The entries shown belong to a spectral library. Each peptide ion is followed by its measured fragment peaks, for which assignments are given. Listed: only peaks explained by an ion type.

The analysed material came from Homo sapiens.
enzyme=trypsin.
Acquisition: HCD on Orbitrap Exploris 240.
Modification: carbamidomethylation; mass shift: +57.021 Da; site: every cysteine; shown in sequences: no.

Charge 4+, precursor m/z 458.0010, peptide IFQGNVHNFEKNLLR
(101.071, 6) "imm Q";
(102.055, 3) "imm E";
(110.071, 32) "imm H";
(120.081, 100) "imm F";
(172.071, 5) "GN internal";
(175.118, 21) "y1";
(199.180, 6) "LL-CO internal";
(227.175, 5) "LL internal";
(233.164, 19) "a2";
(243.144, 4) "KN internal";
(252.108, 5) "HN internal";
(261.158, 4) "b2";
(276.133, 5) "FQ internal";
(288.202, 5) "y2";
(401.287, 7) "y3";
(498.305, 5) "y4-NH3";
(515.329, 19) "y4";
(517.288, 6) "y8^2";
(577.311, 5) "y9-NH3^2";
(585.823, 13) "y9^2";
(643.423, 12) "y5";
(720.886, 15) "y12^2";
(721.390, 17) "y12^2 M+1";
(772.467, 7) "y6";
(776.405, 11) "y13-NH3^2";
(919.533, 10) "y7";
(1033.577, 16) "y8"
Confidence in the match: 0.99

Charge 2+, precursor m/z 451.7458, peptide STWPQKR
(101.071, 2) "imm Q";
(112.087, 2) "imm R-NH3";
(158.093, 1) "y1-NH3";
(159.092, 97) "imm W";
(161.092, 10) "a2";
(171.076, 2) "b2-H2O";
(175.119, 16) "y1";
(189.087, 8) "b2";
(226.119, 4) "PQ internal";
(260.139, 3) "TW-CO internal";
(264.666, 9) "y4^2";
(270.124, 1) "TW-H2O internal";
(286.186, 3) "y2-NH3";
(288.133, 3) "TW internal";
(303.213, 3) "y2";
(349.192, 9) "y5-NH3^2";
(354.213, 2) "PQK internal";
(357.155, 5) "b3-H2O";
(357.706, 7) "y5^2";
(414.249, 1) "y3-NH3";
(431.272, 5) "y3";
(511.300, 6) "y4-NH3";
(528.325, 100) "y4";
(697.381, 2) "y5-NH3";
(714.404, 22) "y5"
Confidence in the match: 0.99

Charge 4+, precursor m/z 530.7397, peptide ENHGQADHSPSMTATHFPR
(102.055, 10) "a1";
(104.053, 8) "imm M";
(110.071, 100) "imm H";
(120.081, 10) "imm F";
(175.119, 31) "y1";
(272.171, 21) "y2";
(278.653, 17) "y4^2";
(363.140, 8) "b3-H2O";
(419.239, 37) "y3";
(436.176, 8) "b8-H2O^2";
(524.254, 8) "y9^2";
(556.298, 24) "y4";
(657.345, 20) "y5";
(728.389, 15) "y6";
(734.283, 9) "b7-H2O";
(752.291, 7) "b7";
(1047.500, 8) "y9"
Confidence in the match: 0.99

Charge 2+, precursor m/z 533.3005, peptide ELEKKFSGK
(101.108, 3) "imm K";
(102.055, 17) "a1";
(120.081, 4) "imm F";
(129.102, 92) "y1-H2O";
(130.086, 16) "y1-NH3";
(147.113, 17) "y1";
(186.124, 8) "y2-H2O";
(204.134, 19) "y2";
(215.139, 65) "a2";
(225.123, 12) "b2-H2O";
(240.134, 21) "EK-H2O internal";
(243.134, 18) "b2";
(257.197, 3) "KK internal";
(258.146, 4) "EK internal";
(273.155, 4) "y3-H2O";
(291.166, 20) "y3";
(347.715, 11) "y6^2";
(372.175, 2) "b3";
(403.232, 14) "y7-H2O^2";
(412.234, 8) "y7^2";
(420.226, 5) "y4-H2O";
(438.234, 31) "y4";
(459.777, 2) "y8-H2O^2";
(460.242, 8) "b8^2";
(468.778, 16) "y8^2";
(482.261, 2) "b4-H2O";
(491.300, 2) "KKFS internal";
(524.294, 100) "precursor-H2O^2";
(548.318, 9) "y5-H2O";
(566.329, 34) "y5";
(610.354, 5) "b5-H2O";
(628.369, 2) "b5";
(676.413, 6) "y6-H2O";
(694.423, 29) "y6";
(757.418, 7) "b6-H2O";
(775.431, 4) "b6";
(805.453, 12) "y7-H2O";
(823.466, 31) "y7";
(844.459, 4) "b7-H2O";
(901.481, 5) "b8-H2O";
(919.489, 10) "b8"
Confidence in the match: 0.99

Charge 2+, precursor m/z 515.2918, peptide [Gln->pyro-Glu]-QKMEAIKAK
(104.053, 11) "imm M";
(129.102, 100) "y1-H2O";
(130.086, 16) "y1-NH3";
(147.113, 25) "y1";
(200.139, 11) "y2-H2O";
(201.123, 3) "y2-NH3";
(218.150, 19) "y2";
(222.123, 14) "b2-H2O";
(240.134, 39) "b2";
(328.233, 4) "y3-H2O";
(332.126, 11) "MEA internal";
(346.245, 17) "y3";
(353.163, 13) "b3-H2O";
(371.174, 11) "b3";
(459.327, 8) "y4";
(500.216, 4) "b4";
(506.289, 7) "precursor-H2O^2";
(530.366, 17) "y5";
(571.253, 7) "b5";
(641.395, 4) "y6-H2O";
(659.408, 19) "y6";
(684.332, 6) "b6";
(790.448, 18) "y7"
Confidence in the match: 0.99